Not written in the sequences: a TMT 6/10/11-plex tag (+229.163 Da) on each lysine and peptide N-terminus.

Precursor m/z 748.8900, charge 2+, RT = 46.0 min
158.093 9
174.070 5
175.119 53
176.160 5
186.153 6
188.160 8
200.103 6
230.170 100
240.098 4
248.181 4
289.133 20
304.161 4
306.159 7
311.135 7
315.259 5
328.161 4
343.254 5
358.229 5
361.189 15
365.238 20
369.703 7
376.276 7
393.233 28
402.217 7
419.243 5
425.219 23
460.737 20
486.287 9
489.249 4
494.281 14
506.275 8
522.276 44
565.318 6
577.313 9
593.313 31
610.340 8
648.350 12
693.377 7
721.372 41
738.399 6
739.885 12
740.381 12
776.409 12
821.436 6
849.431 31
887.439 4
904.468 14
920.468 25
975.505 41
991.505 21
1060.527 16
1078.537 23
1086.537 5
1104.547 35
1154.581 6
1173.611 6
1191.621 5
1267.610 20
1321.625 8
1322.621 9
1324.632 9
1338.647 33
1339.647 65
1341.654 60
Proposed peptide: YEAQQAASLMR 99%
Molecular formula: C61[13C]4H106N17[15N]O20S | Calculated monoisotopic mass: 1495.7656 Da | Precursor mass error: -0.1 ppm | Intensity explained: 66% | Source protein: Inositol 1,4,5-trisphosphate receptor (Itpr, P29993) | Protein's organism: Drosophila melanogaster | Measured neutral mass: 1495.765 Da | Residues whose order the peaks leave open: none
Assignments: 158.093 (y(1)-NH3), 175.119 (y(1)), 200.103 (int. AQ), 230.170 (tag ion), 289.133 (y(2)-NH3), 306.159 (y(2)), 328.161 (int. AQQ), 365.238 (a(1)), 393.233 (b(1)), 402.217 (y(3)-NH3), 419.243 (y(3)), 489.249 (y(4)-NH3), 494.281 (a(2)), 506.275 (y(4)), 522.276 (b(2)), 565.318 (a(3)), 577.313 (y(5)), 593.313 (b(3)), 648.350 (y(6)), 693.377 (a(4)), 721.372 (b(4)), 739.885 (precursor-H2O++), 740.381 (precursor-NH3++), 776.409 (y(7)), 821.436 (a(5)), 849.431 (b(5)), 887.439 (y(8)-NH3), 904.468 (y(8)), 920.468 (b(6)), 975.505 (y(9)), 991.505 (b(7)), 1060.527 (b(8)-H2O), 1078.537 (b(8)), 1086.537 (y(10)-H2O), 1104.547 (y(10)), 1173.611 (b(9)-H2O), 1191.621 (b(9))

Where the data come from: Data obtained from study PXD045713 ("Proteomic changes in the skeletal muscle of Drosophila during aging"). Material from Drosophila melanogaster was analysed. Sample conditions: run type: fraction series; strain: w1118; material: thorax (skeletal muscle), male; mixed conditions: age 1 week and 8 weeks; fraction: 14. Proteolysis was carried out with trypsin. Spectra were recorded on Orbitrap Fusion using HCD fragmentation.